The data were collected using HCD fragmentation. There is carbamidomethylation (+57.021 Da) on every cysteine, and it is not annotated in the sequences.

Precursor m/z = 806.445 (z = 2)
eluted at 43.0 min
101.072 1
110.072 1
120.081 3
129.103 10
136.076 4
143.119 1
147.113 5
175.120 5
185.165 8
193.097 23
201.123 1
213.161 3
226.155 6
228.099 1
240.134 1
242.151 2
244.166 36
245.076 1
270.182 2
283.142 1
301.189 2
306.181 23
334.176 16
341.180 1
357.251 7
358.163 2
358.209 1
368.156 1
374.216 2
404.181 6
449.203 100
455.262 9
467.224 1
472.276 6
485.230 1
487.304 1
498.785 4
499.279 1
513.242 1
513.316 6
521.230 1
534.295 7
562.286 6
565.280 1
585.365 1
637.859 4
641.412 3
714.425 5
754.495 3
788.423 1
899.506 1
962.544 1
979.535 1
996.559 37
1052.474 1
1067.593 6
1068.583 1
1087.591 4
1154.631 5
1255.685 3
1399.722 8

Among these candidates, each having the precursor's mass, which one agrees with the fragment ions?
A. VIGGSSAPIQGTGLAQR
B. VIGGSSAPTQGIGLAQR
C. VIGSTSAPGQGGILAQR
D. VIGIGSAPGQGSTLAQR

C, peptide VIGSTSAPGQGGILAQR. Matched b and y ions per candidate: 8 for A, 9 for B, 14 for C and 6 for D.

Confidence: 99%
Peaks accounted for:
101.072  imm Q
175.120  y1+
185.165  a2+
213.161  b2+
270.182  b3+
283.142  int(PGQ)
374.216  y3+
487.304  y4+
498.785  y10++
534.295  y11++
714.425  y7+
899.506  y9+
979.535  y10-NH3+
996.559  y10+
1067.593  y11+
1154.631  y12+
1255.685  y13+
1399.722  y15+